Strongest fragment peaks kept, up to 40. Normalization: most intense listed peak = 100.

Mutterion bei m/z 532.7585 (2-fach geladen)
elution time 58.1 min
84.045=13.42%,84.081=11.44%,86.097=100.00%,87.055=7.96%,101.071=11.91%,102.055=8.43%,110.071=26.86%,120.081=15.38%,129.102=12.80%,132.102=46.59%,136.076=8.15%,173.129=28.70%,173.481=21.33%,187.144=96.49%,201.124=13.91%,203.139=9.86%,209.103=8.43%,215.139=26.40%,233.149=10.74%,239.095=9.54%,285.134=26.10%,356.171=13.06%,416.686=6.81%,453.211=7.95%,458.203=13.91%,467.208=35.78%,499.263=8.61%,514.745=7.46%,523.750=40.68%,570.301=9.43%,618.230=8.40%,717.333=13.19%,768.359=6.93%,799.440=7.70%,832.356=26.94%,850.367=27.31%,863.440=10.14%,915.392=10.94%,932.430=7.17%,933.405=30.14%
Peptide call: TLFHAM(ox)DTL
Certainty: 0.99
Alternatives: n/a
Molecular formula: C47H73N11O15S
Monoisotopic mass: 1063.5008 Da
Mass error: +1.5 ppm
Matched intensity: 74%
Cleavages seen: 6 of 8
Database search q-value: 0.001
Measured neutral mass: 1063.502 Da
Order not shown by the fragments: T1-L2, F3-H4
Ion assignments: {"L/I immonium": 86.10, "a2": 187.14, "y1": 132.10, "parent-H2O++": 523.75, "b8++": 467.21, "b8": 933.41, "y7": 850.37, "b7": 832.36, "H immonium": 110.07, "b2": 215.14, "internal FH": 285.13, "F immonium": 120.08, "b8-H2O++": 458.20, "b6": 717.33, "internal FHA": 356.17, "b8-H2O": 915.39, "y2": 233.15, "b5": 570.30, "b4": 499.26, "internal HA": 209.10, "b7-CH4SO": 768.36, "b7++": 416.69}

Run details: Origin (species): Homo sapiens. Sample details: run type: fraction series; strain: SK-N-MC expressing HLA-A*02:01; material: cells; health: Ewing sarcoma; treatment: interferon gamma; dose: 100 IU/mL; time: 24 h; extract: HLA class I peptides (bb7.2 immunoprecipitation); fraction: 6. Which protease was used? None; the peptides were measured undigested. The mass spectrometer used was Orbitrap Fusion, with HCD as the fragmentation method.